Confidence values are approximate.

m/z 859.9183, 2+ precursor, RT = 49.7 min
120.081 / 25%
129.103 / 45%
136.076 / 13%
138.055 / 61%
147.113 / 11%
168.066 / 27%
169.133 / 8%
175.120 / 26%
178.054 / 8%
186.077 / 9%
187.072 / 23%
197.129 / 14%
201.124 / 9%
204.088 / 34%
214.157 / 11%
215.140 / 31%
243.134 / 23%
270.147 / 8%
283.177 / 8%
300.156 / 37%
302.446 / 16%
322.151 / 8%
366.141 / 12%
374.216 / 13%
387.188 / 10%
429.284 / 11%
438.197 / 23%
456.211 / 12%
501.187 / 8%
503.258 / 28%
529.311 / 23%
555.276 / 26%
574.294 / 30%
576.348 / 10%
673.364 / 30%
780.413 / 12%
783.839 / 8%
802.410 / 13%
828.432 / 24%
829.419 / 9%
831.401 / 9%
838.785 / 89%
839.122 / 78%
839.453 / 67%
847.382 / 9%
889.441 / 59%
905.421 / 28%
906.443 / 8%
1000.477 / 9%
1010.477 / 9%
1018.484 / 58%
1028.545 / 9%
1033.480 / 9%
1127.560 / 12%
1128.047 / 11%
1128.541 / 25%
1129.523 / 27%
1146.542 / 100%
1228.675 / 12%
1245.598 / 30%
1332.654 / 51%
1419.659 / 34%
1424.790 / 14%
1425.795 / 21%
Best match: DALSSVQESQ(+0.98)VAQ(+0.98)QAR, 0.95
Formula: C69H115N21O30
Explained intensity: 40%
Backbone bonds with an ion: 13 of 15
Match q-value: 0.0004
Organism: Homo sapiens
Neutral mass: 1717.822 Da
Labelled peaks:
- y1, 175.12
- b2, 187.07
- int(LS), 201.12
- b3, 300.16
- y3, 374.22
- b4, 387.19
- b5-H2O, 456.21
- y4, 503.26
- b6-H2O, 555.28
- y5, 574.29
- y6, 673.36
- y7, 802.41
- y8, 889.44
- y9-H2O, 1000.48
- y9, 1018.48
- y10-H2O, 1128.54
- y10-NH3, 1129.52
- y10, 1146.54
- y11, 1245.60
- y12, 1332.65

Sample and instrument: Species of origin: Homo sapiens. Sample conditions: material: depleted plasma; treatment: adalimumab; clinical group: axial spondyloarthritis, responder. Protease used: trypsin. What were the spectra measured on? Q Exactive HF.